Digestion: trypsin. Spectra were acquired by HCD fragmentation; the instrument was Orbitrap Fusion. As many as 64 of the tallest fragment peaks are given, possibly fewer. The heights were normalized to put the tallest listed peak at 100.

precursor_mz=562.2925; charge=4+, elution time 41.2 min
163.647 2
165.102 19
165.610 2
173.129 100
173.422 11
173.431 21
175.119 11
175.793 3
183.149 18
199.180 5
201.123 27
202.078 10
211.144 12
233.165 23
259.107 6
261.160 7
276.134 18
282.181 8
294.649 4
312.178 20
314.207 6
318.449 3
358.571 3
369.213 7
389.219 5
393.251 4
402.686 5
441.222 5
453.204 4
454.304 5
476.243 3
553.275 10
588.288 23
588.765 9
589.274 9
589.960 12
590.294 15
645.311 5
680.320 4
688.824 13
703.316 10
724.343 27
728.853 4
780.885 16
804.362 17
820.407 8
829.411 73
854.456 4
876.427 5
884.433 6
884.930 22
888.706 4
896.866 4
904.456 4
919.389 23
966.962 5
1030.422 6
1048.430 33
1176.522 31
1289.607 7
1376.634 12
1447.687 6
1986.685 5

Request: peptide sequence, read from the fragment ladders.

Precursor m/z 562.2925, charge 4+, neutral mass 2245.141 Da.

The y ladder begins at 19.018 (water plus a proton) and is read from the C-terminus:
y1 175.119: +156.101 = R
y2 312.178: +137.059 = H
y3 441.222: +129.044 = E
y4 588.288: +147.066 = F
y5 703.316: +115.028 = D
y6 804.362: +101.046 = T
y7 919.389: +115.027 = D
y8 1048.430: +129.041 = E
y9 1176.522: +128.092 = K
y10 1289.607: +113.085 = L/I
y11 1376.634: +87.027 = S
y12 1447.687: +71.053 = A
Remainder from the last y ion to MH+: 798.46 = a gap, left open

b ions, from the N-terminus, starting at a proton (1.007):
b2 201.123: +200.116 = a gap that could be L/I + S, or T + V
b3 314.207: +113.084 = L/I

Across the two ladders, b 314.207 to the complement of y 1447.687: 485.26 = a gap, left open

What the steps support is (200.116 Da)L(485.26 Da)ASLKEDTDFEHR; they leave the rest open. Leu and Ile weigh the same, so both are written L.

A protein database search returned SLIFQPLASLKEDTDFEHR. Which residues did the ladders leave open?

SL accounts for the 200.116 gap (calc. 200.116).
FQPL accounts for the 485.26 gap (calc. 485.264).
Peptide mass: 2245.138 Da (calculated).

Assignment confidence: firm, 99%
Annotated peaks:
  173.129 a2
  175.119 y1
  183.149 internal PL-CO
  201.123 b2
  211.144 internal PL
  233.165 internal IF-CO
  261.160 internal IF
  276.134 internal FQ
  282.181 internal PLA
  294.649 y4++
  312.178 y2
  314.207 b3
  369.213 internal PLAS
  389.219 internal IFQ
  402.686 y6++
  441.222 y3
  553.275 y14+++
  588.288 y4
  588.765 y9++
  645.311 y10++
  680.320 y11-NH3++
  688.824 y11++
  703.316 y5
  724.343 y12++
  780.885 y13++
  804.362 y6
  820.407 y14-H2O++
  829.411 y14++
  884.433 y15-H2O++
  884.930 y15-NH3++
  919.389 y7
  966.962 y16++
  1030.422 y8-H2O
  1048.430 y8
  1176.522 y9
  1289.607 y10
  1376.634 y11
  1447.687 y12